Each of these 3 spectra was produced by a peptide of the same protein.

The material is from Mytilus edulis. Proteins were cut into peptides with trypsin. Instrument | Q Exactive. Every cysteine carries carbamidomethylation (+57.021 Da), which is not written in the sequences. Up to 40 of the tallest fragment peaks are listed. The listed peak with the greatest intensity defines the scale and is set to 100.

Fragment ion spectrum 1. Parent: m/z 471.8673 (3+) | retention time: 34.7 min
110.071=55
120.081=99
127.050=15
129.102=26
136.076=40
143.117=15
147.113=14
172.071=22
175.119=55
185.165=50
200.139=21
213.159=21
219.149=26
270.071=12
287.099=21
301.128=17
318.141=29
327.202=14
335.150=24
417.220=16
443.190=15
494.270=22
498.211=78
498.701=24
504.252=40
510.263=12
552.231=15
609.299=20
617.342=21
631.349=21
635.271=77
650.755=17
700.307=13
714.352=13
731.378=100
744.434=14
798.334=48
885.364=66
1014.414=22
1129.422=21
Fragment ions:
m/z 175.119: y1
m/z 335.150: y2
m/z 498.211: y3
m/z 635.271: y4
m/z 318.141: y4++
m/z 798.334: y5
m/z 885.364: y6
m/z 443.190: y6++
m/z 1014.414: y7
m/z 1129.422: y8
m/z 650.755: y10++
m/z 498.701: y7-H2O++
m/z 143.117: a2
m/z 172.071: int. GN
m/z 287.099: int. GND
m/z 301.128: int. YH
m/z 110.071: immonium H
m/z 136.076: immonium Y
Peptide: IGNDESYHYCR, very high, 99%

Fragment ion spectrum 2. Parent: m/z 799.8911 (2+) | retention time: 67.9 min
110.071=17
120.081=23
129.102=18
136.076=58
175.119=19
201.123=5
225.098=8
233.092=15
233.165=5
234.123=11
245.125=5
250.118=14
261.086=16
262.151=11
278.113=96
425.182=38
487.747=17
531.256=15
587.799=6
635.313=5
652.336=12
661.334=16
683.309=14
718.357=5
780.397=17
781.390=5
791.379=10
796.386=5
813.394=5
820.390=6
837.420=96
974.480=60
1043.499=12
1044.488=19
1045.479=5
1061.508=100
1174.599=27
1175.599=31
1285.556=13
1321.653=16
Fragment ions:
m/z 175.119: y1
m/z 262.151: y2
m/z 652.336: y5
m/z 780.397: y6
m/z 837.420: y7
m/z 974.480: y8
m/z 487.747: y8++
m/z 1061.508: y9
m/z 531.256: y9++
m/z 1174.599: y10
m/z 587.799: y10++
m/z 1321.653: y11
m/z 661.334: y11++
m/z 718.357: y12++
m/z 278.113: b2
m/z 425.182: b3
m/z 245.125: y2-NH3
m/z 635.313: y5-NH3
m/z 820.390: y7-NH3
m/z 1043.499: y9-H2O
m/z 1044.488: y9-NH3
m/z 261.086: b2-NH3
m/z 250.118: a2
m/z 791.379: p-NH3++
m/z 201.123: int. LS
m/z 225.098: int. SH
m/z 110.071: immonium H
m/z 120.081: immonium F
m/z 136.076: immonium Y
m/z 1175.599: y10 M+1
Peptide: YNFLSHGQNYISR, very high, 99%

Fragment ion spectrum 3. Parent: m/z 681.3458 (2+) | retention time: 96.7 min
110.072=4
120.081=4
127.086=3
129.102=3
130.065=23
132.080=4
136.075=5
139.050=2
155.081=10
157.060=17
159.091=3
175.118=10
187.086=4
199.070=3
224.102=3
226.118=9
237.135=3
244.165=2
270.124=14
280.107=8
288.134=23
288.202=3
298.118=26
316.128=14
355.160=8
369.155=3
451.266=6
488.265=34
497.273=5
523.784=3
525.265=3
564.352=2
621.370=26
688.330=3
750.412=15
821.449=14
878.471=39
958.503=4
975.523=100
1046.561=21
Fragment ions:
m/z 175.118: y1
m/z 288.202: y2
m/z 451.266: y3
m/z 564.352: y4
m/z 621.370: y5
m/z 750.412: y6
m/z 821.449: y7
m/z 878.471: y8
m/z 975.523: y9
m/z 488.265: y9++
m/z 1046.561: y10
m/z 523.784: y10++
m/z 316.128: b2
m/z 958.503: y9-NH3
m/z 298.118: b2-H2O
m/z 369.155: b3-H2O
m/z 288.134: a2
m/z 127.086: int. PG-CO
m/z 155.081: int. PG
m/z 226.118: int. APG
m/z 355.160: int. PGAE
m/z 525.265: int. PGAEGL
m/z 136.075: immonium Y
m/z 159.091: immonium W
Peptide: EWAPGAEGLYLR, very high, 99%

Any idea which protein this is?
1,4-alpha-glucan branching enzyme (MEDL_23370, A0A8S3RKR2).

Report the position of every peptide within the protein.
EWAPGAEGLYLR (75-86), IGNDESYHYCR (542-552), YNFLSHGQNYISR (582-594).

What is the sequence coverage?
The peptides cover 36 of the 688 residues, i.e. 5%.